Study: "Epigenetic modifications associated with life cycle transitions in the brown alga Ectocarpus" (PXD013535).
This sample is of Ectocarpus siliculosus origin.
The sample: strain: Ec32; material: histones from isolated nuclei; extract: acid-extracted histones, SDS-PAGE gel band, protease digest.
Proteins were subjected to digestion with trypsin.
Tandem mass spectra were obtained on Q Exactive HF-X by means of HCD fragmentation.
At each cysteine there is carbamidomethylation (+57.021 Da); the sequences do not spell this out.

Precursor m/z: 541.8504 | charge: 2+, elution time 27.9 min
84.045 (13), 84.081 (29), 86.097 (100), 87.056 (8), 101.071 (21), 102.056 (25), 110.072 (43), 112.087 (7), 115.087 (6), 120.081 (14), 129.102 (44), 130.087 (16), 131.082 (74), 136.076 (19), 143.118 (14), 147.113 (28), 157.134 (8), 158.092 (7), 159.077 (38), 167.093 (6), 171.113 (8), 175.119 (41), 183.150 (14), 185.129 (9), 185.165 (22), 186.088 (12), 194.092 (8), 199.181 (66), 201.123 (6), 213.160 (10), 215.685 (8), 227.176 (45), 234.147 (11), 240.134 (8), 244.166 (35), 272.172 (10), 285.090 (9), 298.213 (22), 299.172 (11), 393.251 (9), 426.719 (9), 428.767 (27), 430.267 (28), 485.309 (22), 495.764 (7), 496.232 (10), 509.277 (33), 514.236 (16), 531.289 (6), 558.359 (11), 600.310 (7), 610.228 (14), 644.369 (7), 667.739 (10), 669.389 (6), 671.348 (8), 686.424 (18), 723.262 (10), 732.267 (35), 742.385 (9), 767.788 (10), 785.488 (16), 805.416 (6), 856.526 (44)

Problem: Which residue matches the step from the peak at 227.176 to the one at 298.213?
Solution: For a gap of 71.037, the match is alanine (A), with residue mass 71.037.

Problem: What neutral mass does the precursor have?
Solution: Neutral mass = 2 × (m/z − 1.00728) = 1081.686 Da.

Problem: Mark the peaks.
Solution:
y1	147.113
y2	234.147
y4	430.267
y5	558.359
y6	686.424
y7	785.488
y7++	393.251
y8	856.526
y8++	428.767
y9++	485.309
b2	227.176
b3	298.213
y1-H2O	129.102
y1-NH3	130.087
y6-NH3	669.389
a2	199.181
int. AVQ	299.172
immonium Q-NH3	84.045
immonium K-NH3	84.081
immonium L/I	86.097
immonium Q	101.071

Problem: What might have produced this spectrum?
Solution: ILAVQKPVSK
Probability: 99%
Alternative assignments: none in contention

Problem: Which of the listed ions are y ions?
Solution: y1, y2, y4, y5, y6, y7, y8 and y9.

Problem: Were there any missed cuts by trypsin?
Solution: None were missed.

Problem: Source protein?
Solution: Sup35, eukaryotic translation termination factor eRF3 (Sup35, D7G008), residues 660 to 669.

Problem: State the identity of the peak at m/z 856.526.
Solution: The signal at m/z 856.526 corresponds to y8, namely the last 8 residues (AVQKPVSK), charge 1+.